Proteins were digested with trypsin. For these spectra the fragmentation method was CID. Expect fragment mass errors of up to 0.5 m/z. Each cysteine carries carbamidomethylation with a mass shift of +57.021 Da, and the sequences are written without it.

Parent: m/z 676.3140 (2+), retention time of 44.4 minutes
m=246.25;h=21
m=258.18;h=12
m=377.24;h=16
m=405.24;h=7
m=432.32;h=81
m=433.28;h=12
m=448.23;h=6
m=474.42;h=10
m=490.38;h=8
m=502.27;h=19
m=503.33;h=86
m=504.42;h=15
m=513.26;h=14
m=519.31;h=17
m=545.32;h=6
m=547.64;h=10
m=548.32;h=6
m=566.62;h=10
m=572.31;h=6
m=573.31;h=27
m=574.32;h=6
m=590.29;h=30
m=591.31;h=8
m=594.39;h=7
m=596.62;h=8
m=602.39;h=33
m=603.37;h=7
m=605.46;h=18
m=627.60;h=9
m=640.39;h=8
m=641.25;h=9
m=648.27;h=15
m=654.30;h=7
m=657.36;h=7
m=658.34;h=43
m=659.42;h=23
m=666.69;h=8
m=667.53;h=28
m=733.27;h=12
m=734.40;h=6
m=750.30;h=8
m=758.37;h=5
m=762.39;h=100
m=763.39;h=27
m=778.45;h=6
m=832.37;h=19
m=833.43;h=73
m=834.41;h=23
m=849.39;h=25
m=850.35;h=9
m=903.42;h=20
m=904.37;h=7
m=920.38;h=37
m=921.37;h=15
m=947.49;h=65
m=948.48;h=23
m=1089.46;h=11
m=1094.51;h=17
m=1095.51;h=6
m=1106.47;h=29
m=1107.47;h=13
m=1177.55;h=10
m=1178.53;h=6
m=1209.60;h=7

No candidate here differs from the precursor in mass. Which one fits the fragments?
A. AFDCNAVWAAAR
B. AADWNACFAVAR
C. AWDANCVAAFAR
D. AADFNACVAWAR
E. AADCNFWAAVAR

D fits best. Matches (b and y ions) = 6 for A, 9 for B, 8 for C, 22 for D and 9 for E.

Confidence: 99%
Ions assigned: y2 (246.25), b3 (258.18), a4 (377.24), b4 (405.24), y3 (432.32), y3 13C (433.28), y8++ (474.42), b5-NH3 (502.27), y4 (503.33), y4 13C (504.42), b5 (519.31), b6-H2O (572.31), b6-NH3 (573.31), b6-NH3 13C (574.32), b6 (590.29), b6 13C (591.31), y5 (602.39), y5 13C (603.37), y10++ (605.46), parent-H2O++ (667.53), b7-NH3 (733.27), b7-NH3 13C (734.40), b7 (750.30), y6 (762.39), y6 13C (763.39), b8-NH3 (832.37), y7 (833.43), y7 13C (834.41), b8 (849.39), b8 13C (850.35), b9-NH3 (903.42), b9-NH3 13C (904.37), b9 (920.38), b9 13C (921.37), y8 (947.49), y8 13C (948.48), b10-NH3 (1089.46), y9 (1094.51), y9 13C (1095.51), b10 (1106.47), b10 13C (1107.47), b11 (1177.55), b11 13C (1178.53), y10 (1209.60)